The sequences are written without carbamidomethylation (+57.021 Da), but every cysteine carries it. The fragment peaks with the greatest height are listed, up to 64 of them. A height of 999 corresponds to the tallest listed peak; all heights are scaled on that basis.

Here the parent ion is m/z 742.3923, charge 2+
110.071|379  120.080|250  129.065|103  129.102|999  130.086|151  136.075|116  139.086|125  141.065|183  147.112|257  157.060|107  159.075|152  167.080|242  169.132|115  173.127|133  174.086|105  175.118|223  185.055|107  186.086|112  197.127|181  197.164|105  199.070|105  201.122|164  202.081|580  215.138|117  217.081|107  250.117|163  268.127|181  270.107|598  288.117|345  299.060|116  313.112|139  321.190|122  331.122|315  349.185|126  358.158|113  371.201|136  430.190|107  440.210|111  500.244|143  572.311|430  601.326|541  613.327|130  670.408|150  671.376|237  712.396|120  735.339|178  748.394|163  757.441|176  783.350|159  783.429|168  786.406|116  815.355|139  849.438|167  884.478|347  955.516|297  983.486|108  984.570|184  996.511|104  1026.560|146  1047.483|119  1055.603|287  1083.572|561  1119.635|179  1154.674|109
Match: ASELGAATAVIESHK
Probability: 99%
Modified residues: none
Formula: C63H106N18O23
Bond coverage: 12 of 14
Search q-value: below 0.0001
Precursor neutral mass: 1482.770 Da
Annotated peaks:
| m/z | ion |
|---|---|
| 147.112 | y1 +K |
| 371.201 | y3 +SH |
| 500.244 | y4 +E |
| 613.327 | y5 +I |
| 712.396 | y6 +V |
| 783.429 | y7 +A |
| 884.478 | y8 +T |
| 955.516 | y9 +A |
| 1026.560 | y10 +A |
| 1083.572 | y11 +G |
| 159.075 | b2 +AS |
| 288.117 | b3 +E |
| 129.102 | y1-H2O |
| 130.086 | y1-NH3 |
| 141.065 | b2-H2O |
| 270.107 | b3-H2O |
| 440.210 | b5-H2O |
| 110.071 | imm H |
Another precursor seems to contribute: KLEDICPSTHNM[+15.9949]DVPNVSR (3+, m/z 743.36): y1 175.118, y5 572.311, y6 671.376, y7 786.406, y9 1047.483

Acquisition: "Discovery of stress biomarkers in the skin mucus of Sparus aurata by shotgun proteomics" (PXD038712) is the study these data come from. The sample comes from Sparus aurata. The sample: material: skin mucus; treatment: hypoxia. enzyme=trypsin. Instrument | Q Exactive.